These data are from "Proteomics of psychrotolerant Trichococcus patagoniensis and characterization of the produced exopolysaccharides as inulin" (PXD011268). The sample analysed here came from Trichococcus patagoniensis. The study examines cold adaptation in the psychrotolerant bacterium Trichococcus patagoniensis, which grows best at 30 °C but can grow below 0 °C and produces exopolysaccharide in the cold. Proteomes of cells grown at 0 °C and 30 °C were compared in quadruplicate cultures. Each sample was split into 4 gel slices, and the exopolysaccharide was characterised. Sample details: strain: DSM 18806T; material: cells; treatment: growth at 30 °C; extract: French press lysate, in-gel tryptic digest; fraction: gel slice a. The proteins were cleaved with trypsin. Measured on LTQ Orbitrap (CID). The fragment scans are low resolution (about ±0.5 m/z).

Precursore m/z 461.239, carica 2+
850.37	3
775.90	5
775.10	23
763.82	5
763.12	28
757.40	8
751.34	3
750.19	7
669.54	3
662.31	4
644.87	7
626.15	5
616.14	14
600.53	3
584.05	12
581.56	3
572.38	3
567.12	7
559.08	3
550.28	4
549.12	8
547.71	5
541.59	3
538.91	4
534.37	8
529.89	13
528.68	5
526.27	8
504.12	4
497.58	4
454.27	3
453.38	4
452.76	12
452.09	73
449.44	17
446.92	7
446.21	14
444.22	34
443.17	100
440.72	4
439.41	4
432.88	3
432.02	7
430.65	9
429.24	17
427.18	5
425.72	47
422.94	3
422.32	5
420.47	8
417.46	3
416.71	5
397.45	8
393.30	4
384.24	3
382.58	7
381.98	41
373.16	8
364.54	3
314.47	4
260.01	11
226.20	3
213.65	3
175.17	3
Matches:
- ASM(ox)QDILK (confidence 0.98)
Calculated monoisotopic mass: 920.4637 Da
Bonds covered: 6 of 7
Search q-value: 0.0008
Protein match: DNA topoisomerase 4 subunit B (parE, A0A2T5IKV5)
Protein positions: 462-469
Species: Trichococcus patagoniensis
Neutral mass: 920.463 Da
Residues whose order the peaks leave open: Q4-D5
Marked peaks:
mz,ion
260.01,y2
373.16,y3
381.98,y6++
425.72,y7++
452.09,prec-H2O++
549.12,b5
616.14,y5
763.12,y6
775.10,b7
850.37,y7